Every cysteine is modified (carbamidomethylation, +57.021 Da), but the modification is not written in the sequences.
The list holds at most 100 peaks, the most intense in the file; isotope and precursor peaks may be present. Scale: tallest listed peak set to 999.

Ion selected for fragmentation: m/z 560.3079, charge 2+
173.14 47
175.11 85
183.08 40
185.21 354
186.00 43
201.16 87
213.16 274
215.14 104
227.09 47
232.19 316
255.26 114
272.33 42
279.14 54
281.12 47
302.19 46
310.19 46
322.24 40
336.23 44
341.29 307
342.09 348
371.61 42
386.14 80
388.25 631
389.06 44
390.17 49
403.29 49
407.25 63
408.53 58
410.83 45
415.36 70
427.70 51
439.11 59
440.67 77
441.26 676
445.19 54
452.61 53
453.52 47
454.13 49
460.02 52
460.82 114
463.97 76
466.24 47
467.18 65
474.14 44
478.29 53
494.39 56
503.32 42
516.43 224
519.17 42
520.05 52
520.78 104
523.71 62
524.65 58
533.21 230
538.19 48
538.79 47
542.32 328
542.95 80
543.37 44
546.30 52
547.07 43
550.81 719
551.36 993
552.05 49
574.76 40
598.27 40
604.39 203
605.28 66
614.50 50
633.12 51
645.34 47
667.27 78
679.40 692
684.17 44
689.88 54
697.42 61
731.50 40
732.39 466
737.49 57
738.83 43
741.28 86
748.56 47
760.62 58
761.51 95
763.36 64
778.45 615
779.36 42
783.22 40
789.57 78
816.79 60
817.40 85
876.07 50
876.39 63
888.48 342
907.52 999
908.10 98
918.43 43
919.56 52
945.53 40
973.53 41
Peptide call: VIEVYQGVGR
ID confidence: high
Modified residues: none
Theoretical neutral mass: 1118.6084 Da
Error: -6.4 ppm
Bonds covered: 7 of 9
Protein: Bystin (AB1Y20_019335, A0AB34JUQ0)
Precursor neutral mass: 1118.601 Da
Residues whose order the peaks leave open: V1-I2, G7-V8
Peak labels: y(1) 175.11; a(2) 185.21; b(2) 213.16; y(2)-17 215.14; y(2) 232.19; b(3) 342.09; y(4) 388.25; y(4) M+1 389.06; b(4) 441.26; y(5) 516.43; parent-18^2+ 551.36; b(5) 604.39; b(5) M+1 605.28; y(6) 679.40; b(6) 732.39; y(7)-17 or a(7) 761.51; y(7) 778.45; y(7) M+1 779.36; b(8) 888.48; y(8) 907.52; b(9) 945.53

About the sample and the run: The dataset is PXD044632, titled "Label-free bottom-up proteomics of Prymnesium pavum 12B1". Source species: Prymnesium parvum. Recorded for this sample: strain: 12B1; material: lyophilized cell pellet; extract: tryptic peptides (urea/SDS lysate). Digestion of the proteins employed trypsin. Mass spectrometer Orbitrap Fusion, fragmentation CID. Expect fragment mass errors of up to 0.5 m/z.